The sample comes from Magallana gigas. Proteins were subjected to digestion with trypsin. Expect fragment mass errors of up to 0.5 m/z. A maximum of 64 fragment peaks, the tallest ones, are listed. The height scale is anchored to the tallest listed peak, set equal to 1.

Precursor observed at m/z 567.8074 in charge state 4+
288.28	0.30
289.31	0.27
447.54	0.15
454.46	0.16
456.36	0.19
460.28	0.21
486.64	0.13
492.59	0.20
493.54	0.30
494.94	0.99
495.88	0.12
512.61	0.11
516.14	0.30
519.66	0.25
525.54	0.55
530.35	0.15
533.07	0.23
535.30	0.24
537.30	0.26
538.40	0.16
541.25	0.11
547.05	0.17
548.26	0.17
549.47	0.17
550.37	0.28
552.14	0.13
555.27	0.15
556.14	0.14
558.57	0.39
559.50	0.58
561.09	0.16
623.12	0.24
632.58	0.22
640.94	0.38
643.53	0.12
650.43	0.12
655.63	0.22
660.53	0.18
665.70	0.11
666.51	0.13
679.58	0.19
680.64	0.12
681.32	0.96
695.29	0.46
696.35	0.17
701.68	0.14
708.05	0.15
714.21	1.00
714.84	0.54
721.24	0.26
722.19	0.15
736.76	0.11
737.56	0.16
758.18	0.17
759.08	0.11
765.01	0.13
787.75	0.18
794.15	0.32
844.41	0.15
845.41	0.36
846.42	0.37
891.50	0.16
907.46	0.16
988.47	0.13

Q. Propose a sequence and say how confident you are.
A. {"KVLGHFNDIGKAPPVFQDASK": "99%"}

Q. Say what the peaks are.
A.
714.21	y20+++
494.94	y9++
681.32	y19+++
525.54	b15+++
695.29	y6
640.94	b12++
794.15	y15++ or y7
623.12	y12++
535.30	b5
456.36	b8++
679.58	y13++
787.75	b15++
696.35	y6 M+1
891.50	y8
988.47	y9
736.76	y14++
541.25	b10++

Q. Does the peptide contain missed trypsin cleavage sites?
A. No cut occurred after K1 and K11, so the count is 2.

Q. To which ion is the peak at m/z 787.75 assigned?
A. Ion: b15++. m/z: 787.75. Corresponds to the first 15 residues (KVLGHFNDIGKAPPV), charge 2+.

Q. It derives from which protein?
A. F-ATPase gamma subunit (A0A8W8LM86), residues 136 to 156; the same sequence is also encoded elsewhere (other genes: 3).

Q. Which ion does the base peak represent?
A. At m/z 714.21 the ion is y20+++, which denotes the last 20 residues (VLGHFNDIGKAPPVFQDASK), charge 3+.